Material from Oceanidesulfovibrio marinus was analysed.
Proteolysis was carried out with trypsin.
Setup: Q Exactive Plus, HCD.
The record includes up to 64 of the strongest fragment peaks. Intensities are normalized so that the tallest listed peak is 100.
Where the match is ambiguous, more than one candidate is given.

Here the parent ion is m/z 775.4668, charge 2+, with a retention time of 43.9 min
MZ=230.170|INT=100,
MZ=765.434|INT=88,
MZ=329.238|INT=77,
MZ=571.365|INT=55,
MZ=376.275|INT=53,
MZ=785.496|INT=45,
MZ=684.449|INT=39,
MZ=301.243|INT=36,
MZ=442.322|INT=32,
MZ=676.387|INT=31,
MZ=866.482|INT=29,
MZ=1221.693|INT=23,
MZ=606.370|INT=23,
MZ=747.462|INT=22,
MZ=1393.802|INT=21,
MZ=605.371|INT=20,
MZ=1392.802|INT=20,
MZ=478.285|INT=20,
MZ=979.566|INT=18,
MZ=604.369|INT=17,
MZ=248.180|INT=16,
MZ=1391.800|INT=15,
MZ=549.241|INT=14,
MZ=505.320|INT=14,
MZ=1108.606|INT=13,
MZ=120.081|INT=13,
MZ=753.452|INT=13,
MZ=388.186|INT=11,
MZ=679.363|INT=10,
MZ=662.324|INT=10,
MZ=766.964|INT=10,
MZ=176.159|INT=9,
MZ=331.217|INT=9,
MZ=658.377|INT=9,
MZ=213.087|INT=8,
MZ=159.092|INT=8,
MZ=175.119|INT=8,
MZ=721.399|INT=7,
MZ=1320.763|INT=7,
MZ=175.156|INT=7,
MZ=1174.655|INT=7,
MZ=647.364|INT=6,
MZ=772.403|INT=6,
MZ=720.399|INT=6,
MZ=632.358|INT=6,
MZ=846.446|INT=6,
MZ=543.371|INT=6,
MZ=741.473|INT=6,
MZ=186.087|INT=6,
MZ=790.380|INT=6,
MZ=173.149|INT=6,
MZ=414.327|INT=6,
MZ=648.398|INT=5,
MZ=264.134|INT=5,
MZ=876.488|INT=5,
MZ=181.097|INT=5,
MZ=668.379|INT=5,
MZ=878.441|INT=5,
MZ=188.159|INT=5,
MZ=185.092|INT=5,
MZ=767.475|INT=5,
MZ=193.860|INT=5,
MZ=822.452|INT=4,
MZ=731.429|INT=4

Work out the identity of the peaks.
y1 +K[TMT6plex] 376.275
y2 +E 505.320
y3 +Y 668.379
y4 +P 765.434
y5 +T 866.482
y6 +L 979.566
y7 +E 1108.606
y8 +L 1221.693
b1 +[TMT6plex]-V 329.238
b2 +L 442.322
b3 +E 571.365
b4 +L 684.449
b5 +T 785.496
b8 +PYE 1174.655
a1 301.243
a2 414.327
a3 543.371
whole tag 230.170

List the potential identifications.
{"[TMT6plex]-VLELTPYEK[TMT6plex]": "secure"}